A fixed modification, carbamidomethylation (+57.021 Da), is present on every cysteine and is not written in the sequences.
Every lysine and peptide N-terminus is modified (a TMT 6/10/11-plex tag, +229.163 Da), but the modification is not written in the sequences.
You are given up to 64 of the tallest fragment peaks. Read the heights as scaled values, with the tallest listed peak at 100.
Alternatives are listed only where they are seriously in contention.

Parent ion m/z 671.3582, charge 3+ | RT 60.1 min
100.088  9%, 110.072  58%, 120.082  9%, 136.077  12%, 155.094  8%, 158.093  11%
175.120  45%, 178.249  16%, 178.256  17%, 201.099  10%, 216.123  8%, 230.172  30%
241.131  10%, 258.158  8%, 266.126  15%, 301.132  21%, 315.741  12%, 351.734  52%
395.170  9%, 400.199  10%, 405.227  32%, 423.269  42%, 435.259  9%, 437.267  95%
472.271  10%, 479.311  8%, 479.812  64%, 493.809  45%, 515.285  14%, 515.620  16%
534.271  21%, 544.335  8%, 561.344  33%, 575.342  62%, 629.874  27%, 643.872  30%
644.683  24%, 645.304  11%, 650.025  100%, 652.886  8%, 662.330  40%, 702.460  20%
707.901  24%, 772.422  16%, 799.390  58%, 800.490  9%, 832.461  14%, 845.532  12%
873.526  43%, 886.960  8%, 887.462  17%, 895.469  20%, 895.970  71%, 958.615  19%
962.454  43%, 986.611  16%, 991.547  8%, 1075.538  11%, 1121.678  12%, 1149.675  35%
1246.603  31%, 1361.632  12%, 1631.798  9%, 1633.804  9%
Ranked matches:
#1 KDGNIYHQEFM[Oxidation]R (0.99)
Calculated mass: 2011.0351 Da
Mass error: +8.8 ppm
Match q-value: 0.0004
Source protein: DNA gyrase subunit B (gyrB, B8FXX0)
Protein positions: 146-157
Protein's organism: Desulfitobacterium hafniense
Order taken from the database: K1-D2, G3-N4, F10-M11
Labelled peaks:
100.088  9% [?], 110.072  58% [immonium H], 120.082  9% [immonium F], 136.077  12% [immonium Y], 155.094  8% [?], 158.093  11% [y_1-17]
175.120  45% [y_1], 178.249  16% [?], 178.256  17% [?], 201.099  10% [?], 216.123  8% [?], 230.172  30% [intact tag]
241.131  10% [?], 258.158  8% [y_2-64], 266.126  15% [?], 301.132  21% [?], 315.741  12% [?], 351.734  52% [b_2^2]
395.170  9% [internal HQE], 400.199  10% [?], 405.227  32% [y_3-64], 423.269  42% [?], 435.259  9% [?], 437.267  95% [b_4^2]
472.271  10% [?], 479.311  8% [?], 479.812  64% [?], 493.809  45% [b_5^2], 515.285  14% [?], 515.620  16% [?]
534.271  21% [y_4-64], 544.335  8% [?], 561.344  33% [?], 575.342  62% [b_6^2], 629.874  27% [?], 643.872  30% [b_7^2]
644.683  24% [?], 645.304  11% [?], 650.025  100% [p-64^3], 652.886  8% [?], 662.330  40% [y_5-64], 702.460  20% [b_2]
707.901  24% [b_8^2], 772.422  16% [b_9^2], 799.390  58% [y_6-64], 800.490  9% [?], 832.461  14% [?], 845.532  12% [a_4]
873.526  43% [b_4], 886.960  8% [?], 887.462  17% [?], 895.469  20% [?], 895.970  71% [?], 958.615  19% [a_5]
962.454  43% [y_7-64], 986.611  16% [b_5], 991.547  8% [?], 1075.538  11% [y_8-64], 1121.678  12% [a_6], 1149.675  35% [b_6]
1246.603  31% [y_10-64], 1361.632  12% [y_11-64], 1631.798  9% [?], 1633.804  9% [?]

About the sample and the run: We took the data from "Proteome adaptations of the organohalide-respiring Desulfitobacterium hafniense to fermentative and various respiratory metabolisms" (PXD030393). In terms of species, the sample is from Desulfitobacterium hafniense DCB-2. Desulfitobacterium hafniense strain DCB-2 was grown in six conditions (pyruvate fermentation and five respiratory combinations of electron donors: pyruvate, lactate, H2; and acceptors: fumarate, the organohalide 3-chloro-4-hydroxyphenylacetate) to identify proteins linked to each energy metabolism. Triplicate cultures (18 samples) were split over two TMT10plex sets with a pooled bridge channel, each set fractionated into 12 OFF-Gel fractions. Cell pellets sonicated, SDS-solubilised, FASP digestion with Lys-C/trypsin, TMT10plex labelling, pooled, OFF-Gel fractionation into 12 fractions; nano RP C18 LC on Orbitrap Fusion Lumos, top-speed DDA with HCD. enzyme=trypsin. Which instrument and fragmentation? Orbitrap Fusion Lumos and HCD.